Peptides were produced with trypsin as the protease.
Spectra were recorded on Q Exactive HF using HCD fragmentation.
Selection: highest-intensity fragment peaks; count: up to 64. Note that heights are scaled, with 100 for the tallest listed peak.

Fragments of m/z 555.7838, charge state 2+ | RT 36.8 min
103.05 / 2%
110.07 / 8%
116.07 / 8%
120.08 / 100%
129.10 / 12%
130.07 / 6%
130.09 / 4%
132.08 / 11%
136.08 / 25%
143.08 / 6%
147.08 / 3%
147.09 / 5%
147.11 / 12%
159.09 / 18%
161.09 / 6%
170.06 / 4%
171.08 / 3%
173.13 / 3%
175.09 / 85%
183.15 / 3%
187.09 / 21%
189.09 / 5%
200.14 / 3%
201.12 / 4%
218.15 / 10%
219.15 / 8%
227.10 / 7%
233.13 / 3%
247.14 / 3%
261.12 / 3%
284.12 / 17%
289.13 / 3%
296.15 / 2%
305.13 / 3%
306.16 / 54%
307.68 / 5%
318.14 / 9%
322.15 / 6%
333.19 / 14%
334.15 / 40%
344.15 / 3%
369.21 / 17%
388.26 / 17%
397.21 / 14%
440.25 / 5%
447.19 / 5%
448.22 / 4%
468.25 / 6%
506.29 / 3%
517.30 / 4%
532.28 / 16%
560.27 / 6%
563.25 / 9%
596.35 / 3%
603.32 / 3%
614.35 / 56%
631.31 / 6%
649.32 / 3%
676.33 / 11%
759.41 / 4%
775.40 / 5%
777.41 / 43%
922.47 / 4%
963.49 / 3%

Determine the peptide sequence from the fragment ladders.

Precursor neutral mass is 1109.553 Da (m/z 555.7838, charge state 2+).

y series (read from the C-terminus; start 19.018, water plus a proton):
y1 147.11: +128.09 = K
y2 218.15: +71.04 = A
y4 388.26: +170.11 = a mass that would fit A + V, or G + L/I
y5 517.30: +129.04 = E
y6 614.35: +97.05 = P
y7 777.41: +163.06 = Y
y8 963.49: +186.08 = W
Last y ion to whole peptide (MH+): 147.07 = F

From these steps alone: FWYPE[170.11]AK.

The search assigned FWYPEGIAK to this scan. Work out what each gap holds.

The gap of 170.11 is GI, calculated 170.106.
Calculated mass 1109.555 Da; observed 1109.553 Da.

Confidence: very strong
Peaks accounted for: [(120.08, "immonium F"), (614.35, "y6"), (306.16, "a2"), (777.41, "y7"), (334.15, "b2"), (136.08, "immonium Y"), (159.09, "immonium W"), (388.26, "y4"), (284.12, "internal PEG"), (397.21, "internal PEGI"), (129.10, "y1-H2O"), (147.11, "y1"), (218.15, "y2"), (227.10, "internal PE"), (468.25, "internal PEGIA"), (447.19, "internal YPEG"), (307.68, "y6++"), (130.09, "y1-NH3"), (517.30, "y5"), (759.41, "y7-H2O"), (201.12, "y2-NH3"), (963.49, "y8"), (200.14, "y2-H2O"), (233.13, "internal YP-CO"), (261.12, "internal YP")]